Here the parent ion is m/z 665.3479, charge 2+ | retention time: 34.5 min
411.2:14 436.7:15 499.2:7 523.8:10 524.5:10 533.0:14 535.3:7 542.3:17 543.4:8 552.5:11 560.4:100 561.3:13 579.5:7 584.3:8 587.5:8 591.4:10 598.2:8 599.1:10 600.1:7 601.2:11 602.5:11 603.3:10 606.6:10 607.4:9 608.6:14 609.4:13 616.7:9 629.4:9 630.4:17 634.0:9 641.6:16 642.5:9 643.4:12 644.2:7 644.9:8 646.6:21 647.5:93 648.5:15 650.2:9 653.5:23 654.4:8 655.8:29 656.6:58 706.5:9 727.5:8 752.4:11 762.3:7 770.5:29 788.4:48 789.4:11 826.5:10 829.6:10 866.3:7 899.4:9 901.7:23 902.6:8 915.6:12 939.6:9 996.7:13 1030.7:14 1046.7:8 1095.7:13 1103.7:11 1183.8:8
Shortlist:
1. EGIEIEVPSQTK (0.99)
PTMs: none; Elemental formula: C57H96N14O22; Theoretical neutral mass: 1328.6824 Da; Peptide ends: one end was not made by the enzyme
Assignments: {"y5": 560.4, "y7": 788.4, "y8": 901.7, "y9": 1030.7, "y11 2+": 601.2, "b5": 542.3, "b7": 770.5, "b11": 1183.8, "b4-H2O": 411.2, "b6-H2O": 653.5, "b7-H2O": 752.4, "p-H2O 2+": 656.6, "b5 isotope": 543.4, "y5 isotope": 561.3, "b6-H2O isotope": 654.4, "y7 isotope": 789.4, "y8 isotope": 902.6}

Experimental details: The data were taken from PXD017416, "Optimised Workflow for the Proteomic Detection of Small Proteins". Biological source: Bacillus subtilis subsp. subtilis str. 168. The sample: strain: 168 trp+; material: cells (intracellular proteins); extract: Lys-C digest; method: LTQ Orbitrap Elite, CID. Spectra were acquired by CID fragmentation. Expect fragment mass errors of up to 0.5 m/z.